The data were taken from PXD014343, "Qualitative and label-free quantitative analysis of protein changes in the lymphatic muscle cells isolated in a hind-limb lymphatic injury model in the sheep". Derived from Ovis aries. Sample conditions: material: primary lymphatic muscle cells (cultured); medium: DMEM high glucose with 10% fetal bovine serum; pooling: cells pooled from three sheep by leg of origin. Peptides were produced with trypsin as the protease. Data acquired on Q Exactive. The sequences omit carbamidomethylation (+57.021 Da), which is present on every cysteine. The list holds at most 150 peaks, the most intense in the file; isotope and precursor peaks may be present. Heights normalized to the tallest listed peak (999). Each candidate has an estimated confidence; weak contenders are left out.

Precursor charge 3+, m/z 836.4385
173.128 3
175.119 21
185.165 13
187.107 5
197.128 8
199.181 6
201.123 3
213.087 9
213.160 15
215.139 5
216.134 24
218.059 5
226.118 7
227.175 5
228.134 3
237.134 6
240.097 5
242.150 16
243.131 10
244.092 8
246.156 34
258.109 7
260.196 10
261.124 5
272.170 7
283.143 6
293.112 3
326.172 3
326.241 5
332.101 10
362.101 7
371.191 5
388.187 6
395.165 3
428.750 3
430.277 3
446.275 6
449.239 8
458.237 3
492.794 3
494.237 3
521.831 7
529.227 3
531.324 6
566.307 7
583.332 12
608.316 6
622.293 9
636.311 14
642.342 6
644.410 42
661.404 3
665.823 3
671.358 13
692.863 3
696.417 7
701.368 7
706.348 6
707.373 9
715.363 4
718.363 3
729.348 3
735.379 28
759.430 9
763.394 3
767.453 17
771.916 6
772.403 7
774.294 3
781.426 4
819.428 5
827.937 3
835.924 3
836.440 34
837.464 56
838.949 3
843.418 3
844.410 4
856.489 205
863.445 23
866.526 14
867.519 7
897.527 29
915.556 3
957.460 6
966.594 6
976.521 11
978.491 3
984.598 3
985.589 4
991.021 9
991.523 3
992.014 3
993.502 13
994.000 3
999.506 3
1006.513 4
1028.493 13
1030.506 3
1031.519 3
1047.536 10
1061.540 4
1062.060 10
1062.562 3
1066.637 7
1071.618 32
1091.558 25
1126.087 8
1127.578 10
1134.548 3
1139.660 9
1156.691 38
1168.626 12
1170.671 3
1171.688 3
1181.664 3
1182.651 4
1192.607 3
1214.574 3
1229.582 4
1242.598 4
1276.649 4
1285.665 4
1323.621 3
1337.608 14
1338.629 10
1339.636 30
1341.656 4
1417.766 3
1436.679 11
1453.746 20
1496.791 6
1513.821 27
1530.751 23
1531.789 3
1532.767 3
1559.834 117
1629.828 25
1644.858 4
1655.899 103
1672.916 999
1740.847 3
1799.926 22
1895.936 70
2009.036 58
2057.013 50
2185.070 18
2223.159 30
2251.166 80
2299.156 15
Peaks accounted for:
175.119 y1 +R
430.277 y4 +AAL
531.324 y5 +T
644.410 y6 +L
759.430 y7 +D
856.489 y8 +P
428.750 y8^2+
492.794 y9^2+ +K
1071.618 y10 +S
1531.789 y14
1644.858 y15 +I
2009.036 y18 +HVQ
242.150 b2 +IQ
371.191 b3 +E
636.311 b5 +QH
735.379 b6 +V
863.445 b7 +Q
976.521 b8 +I
1091.558 b9 +D
1337.608 b11 +MD
1436.679 b12 +V
1030.506 b18-H2O^2+
608.316 a5
836.440 parent^3+
326.172 internal PDL
362.101 internal DMD
395.165 internal EQH
494.237 internal EQHV
Candidate: IQEQHVQIDMDVSKPDLTAALR (confidence 0.99)
Formula: C107H179N31O36S
Theoretical neutral mass: 2506.2850 Da
Share of listed intensity explained: 20%
Bond coverage: 17 of 21
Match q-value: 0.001
Taxon: Ovis aries
Observed mass: 2506.294 Da
Peptide ends: one end was not made by the enzyme
Stretches of unproven order: I1-Q2, M10-D11, A19-L21